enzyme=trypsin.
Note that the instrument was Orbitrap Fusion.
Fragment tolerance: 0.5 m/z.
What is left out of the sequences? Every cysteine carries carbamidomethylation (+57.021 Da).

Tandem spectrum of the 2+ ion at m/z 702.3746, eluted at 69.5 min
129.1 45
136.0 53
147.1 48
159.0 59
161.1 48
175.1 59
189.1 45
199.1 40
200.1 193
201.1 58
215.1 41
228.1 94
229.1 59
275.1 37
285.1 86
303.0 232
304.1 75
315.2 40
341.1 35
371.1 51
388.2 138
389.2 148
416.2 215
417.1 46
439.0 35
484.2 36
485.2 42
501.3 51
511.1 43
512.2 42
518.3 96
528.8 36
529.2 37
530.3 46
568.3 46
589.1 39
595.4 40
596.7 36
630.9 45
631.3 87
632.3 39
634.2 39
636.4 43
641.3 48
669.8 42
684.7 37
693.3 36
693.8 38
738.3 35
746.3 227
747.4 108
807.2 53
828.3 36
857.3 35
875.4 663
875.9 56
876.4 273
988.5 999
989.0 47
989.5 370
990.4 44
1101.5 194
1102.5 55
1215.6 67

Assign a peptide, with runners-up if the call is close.
TSNILEDLETLR
Match confidence: 0.99
Other possibilities: none

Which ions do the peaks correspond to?
* 175.1 = y1
* 389.2 = y3
* 518.3 = y4
* 631.3 = y5
* 746.3 = y6
* 875.4 = y7
* 988.5 = y8
* 1101.5 = y9
* 1215.6 = y10
* 189.1 = b2
* 303.0 = b3
* 416.2 = b4
* 529.2 = b5
* 371.1 = y3-H2O
* 857.3 = y7-H2O
* 285.1 = b3-H2O
* 641.3 = b6-NH3
* 161.1 = a2
* 275.1 = a3
* 388.2 = a4
* 693.3 = precursor-H2O++
* 417.1 = b4 13C
* 632.3 = y5 13C
* 747.4 = y6 13C
* 1102.5 = y9 13C

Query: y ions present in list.
y1, y3, y4, y5, y6, y7, y8, y9 and y10.

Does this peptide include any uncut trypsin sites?
The peptide contains none.

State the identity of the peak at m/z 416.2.
At m/z 416.2 the ion is b4, which denotes the first 4 residues (TSNI), charge 1+.

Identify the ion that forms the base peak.
Ion: y8. m/z: 988.5. Corresponds to the last 8 residues (LEDLETLR), charge 1+.